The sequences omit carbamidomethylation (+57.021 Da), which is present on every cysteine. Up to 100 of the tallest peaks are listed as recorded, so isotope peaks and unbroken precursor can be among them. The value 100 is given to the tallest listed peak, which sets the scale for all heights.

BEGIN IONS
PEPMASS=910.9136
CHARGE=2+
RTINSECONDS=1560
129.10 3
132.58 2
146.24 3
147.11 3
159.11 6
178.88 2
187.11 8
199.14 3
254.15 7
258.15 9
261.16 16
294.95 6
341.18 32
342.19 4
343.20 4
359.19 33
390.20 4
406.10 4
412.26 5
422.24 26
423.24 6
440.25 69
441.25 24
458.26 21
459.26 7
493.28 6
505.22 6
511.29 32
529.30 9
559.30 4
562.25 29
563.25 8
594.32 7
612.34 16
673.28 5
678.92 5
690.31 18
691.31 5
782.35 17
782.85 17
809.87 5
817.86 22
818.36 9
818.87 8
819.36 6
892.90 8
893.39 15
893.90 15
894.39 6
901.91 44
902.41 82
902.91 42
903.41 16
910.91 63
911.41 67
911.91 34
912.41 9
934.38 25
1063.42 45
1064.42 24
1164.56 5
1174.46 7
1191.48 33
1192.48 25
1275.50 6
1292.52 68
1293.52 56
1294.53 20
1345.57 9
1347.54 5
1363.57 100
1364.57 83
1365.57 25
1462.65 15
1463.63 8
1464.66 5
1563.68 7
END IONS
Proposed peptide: SVATVATQEDEQGDENK
Assignment confidence: very high, 99%
Not ruled out: none close
Calculated mass: 1819.8072 Da; From protein: Sodium- and chloride-dependent glycine transporter 2 (SLC6A5, Q9Y345); Protein positions: 173-189; Taxon: Homo sapiens; Order not shown by the fragments: S1-V2
Matched peaks: 129.10: y1-H2O, 147.11: y1, 159.11: a2, 187.11: b2, 258.15: b3, 261.16: y2, 341.18: b4-H2O, 342.19: b4-H2O iso1, 343.20: int. ATVA, 359.19: b4, 390.20: y3, 440.25: b5-H2O, 441.25: b5-H2O iso1, 458.26: b5, 459.26: b5 iso1, 505.22: y4, 511.29: b6-H2O, 529.30: b6, 562.25: y5, 563.25: y5 iso1, 612.34: b7-H2O, 673.28: y6-NH3, 690.31: y6, 691.31: y6 iso1, 782.35: y14++, 782.85: y14++ iso1, 817.86: y15++, 818.36: y15++ iso1, 818.87: y15++ iso2, 819.36: y7, 901.91: precursor-H2O++, 902.41: precursor-NH3++, 902.91: precursor-NH3++ iso1, 903.41: precursor-NH3++ iso2, 910.91: precursor++, 911.41: precursor++ iso1, 911.91: precursor++ iso2, 912.41: precursor++ iso3, 934.38: y8, 1063.42: y9, 1064.42: y9 iso1, 1174.46: y10-NH3, 1191.48: y10, 1192.48: y10 iso1, 1275.50: y11-NH3, 1292.52: y11, 1293.52: y11 iso1, 1294.53: y11 iso2, 1345.57: y12-H2O, 1363.57: y12, 1364.57: y12 iso1, 1365.57: y12 iso2, 1462.65: y13, 1563.68: y14

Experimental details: Species: Homo sapiens. Fragmentation was done with HCD.